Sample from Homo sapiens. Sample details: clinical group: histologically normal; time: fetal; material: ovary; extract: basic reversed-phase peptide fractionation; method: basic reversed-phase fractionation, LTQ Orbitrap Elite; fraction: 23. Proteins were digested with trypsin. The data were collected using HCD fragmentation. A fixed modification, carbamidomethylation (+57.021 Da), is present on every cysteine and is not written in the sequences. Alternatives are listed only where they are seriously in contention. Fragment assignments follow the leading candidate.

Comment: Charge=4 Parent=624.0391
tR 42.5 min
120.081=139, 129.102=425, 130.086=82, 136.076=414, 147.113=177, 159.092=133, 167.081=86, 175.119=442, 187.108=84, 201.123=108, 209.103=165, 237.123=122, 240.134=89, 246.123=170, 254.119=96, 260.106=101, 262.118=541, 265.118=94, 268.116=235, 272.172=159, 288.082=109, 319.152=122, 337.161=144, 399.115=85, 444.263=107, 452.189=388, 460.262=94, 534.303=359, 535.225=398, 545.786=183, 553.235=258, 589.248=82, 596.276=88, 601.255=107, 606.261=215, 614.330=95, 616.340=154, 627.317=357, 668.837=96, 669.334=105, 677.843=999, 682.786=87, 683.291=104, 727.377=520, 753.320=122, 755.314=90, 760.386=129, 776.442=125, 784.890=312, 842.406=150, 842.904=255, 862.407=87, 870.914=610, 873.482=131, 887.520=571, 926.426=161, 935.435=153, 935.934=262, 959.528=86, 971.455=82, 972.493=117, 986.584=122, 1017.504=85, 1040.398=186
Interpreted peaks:
- y1, 175.119
- y3, 460.262
- y7, 959.528
- y8++, 545.786
- y9++, 627.317
- y10++, 677.843
- y11++, 727.377
- y12++, 784.890
- y13++, 842.406
- y14++, 870.914
- y15++, 935.435
- b2, 209.103
- b3, 337.161
- b4, 452.189
- b5, 553.235
- b7, 753.320
- b10, 1040.398
- y10-H2O++, 668.837
- y10-NH3++, 669.334
- y14-NH3++, 862.407
- y15-H2O++, 926.426
- b3-H2O, 319.152
- b5-H2O, 535.225
- b5-H2O++, 268.116
- b6-H2O, 606.261
- VT internal, 201.123
- TY-CO internal, 237.123
- TY internal, 265.118
- GDD internal, 288.082
- imm. Y, 136.076
- y13++ 13C, 842.904
- y15++ 13C, 935.934
Call: HAQDTAEGDDVTYMLEKERER [0.99]
Modifications: none
Elemental formula: C102H161N31O40S
Monoisotopic mass: 2492.1238 Da
Error: +1.4 ppm
Share of listed intensity explained: 61%
Backbone bonds with an ion: 15 of 20
Source protein: CTTNBP2 N-terminal-like protein (CTTNBP2NL, Q9P2B4)
Location: 122-142
Protein's organism: Homo sapiens
Precursor neutral mass: 2492.127 Da